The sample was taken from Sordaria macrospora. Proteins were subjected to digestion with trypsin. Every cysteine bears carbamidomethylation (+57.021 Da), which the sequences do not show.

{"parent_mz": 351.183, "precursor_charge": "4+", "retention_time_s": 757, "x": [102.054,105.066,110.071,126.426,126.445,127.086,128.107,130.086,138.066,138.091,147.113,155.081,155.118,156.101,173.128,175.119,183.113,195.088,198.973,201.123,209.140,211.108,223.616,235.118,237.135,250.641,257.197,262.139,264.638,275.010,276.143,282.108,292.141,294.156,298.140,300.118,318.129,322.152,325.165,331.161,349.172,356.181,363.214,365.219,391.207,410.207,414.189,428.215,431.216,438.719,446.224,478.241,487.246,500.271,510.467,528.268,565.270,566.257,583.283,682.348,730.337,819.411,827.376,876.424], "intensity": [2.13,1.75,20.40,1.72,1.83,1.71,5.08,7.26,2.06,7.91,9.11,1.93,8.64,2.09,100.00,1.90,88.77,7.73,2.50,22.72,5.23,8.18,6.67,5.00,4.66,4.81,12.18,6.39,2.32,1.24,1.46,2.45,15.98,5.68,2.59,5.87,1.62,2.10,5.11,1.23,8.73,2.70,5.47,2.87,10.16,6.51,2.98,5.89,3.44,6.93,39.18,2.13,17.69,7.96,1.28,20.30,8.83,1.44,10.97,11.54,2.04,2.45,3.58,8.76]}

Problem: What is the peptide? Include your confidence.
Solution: EVSIPGHVHPSDK, 99%

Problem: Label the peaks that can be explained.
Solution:
102.05 a1
110.07 immonium H
127.09 int PG-CO
130.09 y1-NH3
147.11 y1
155.08 int PG
195.09 int GH
201.12 a2
209.14 int HV-CO
211.11 b2-H2O
223.62 y4 2+
235.12 int HP
237.14 int HV
262.14 y2
282.11 int PSD-H2O
292.14 int PGH
294.16 y11 4+
298.14 b3-H2O
300.12 int PSD
322.15 int HPS
325.17 y9 3+
331.16 y3-H2O
349.17 y3
391.21 int PGHV
410.21 y7 2+
428.22 y4-H2O
431.22 int GHVH
438.72 y8 2+
446.22 y4
478.24 y9-H2O 2+
487.25 y9 2+
528.27 int PGHVH
565.27 y5-H2O
566.26 y5-NH3
583.28 y5
682.35 y6
819.41 y7
876.42 y8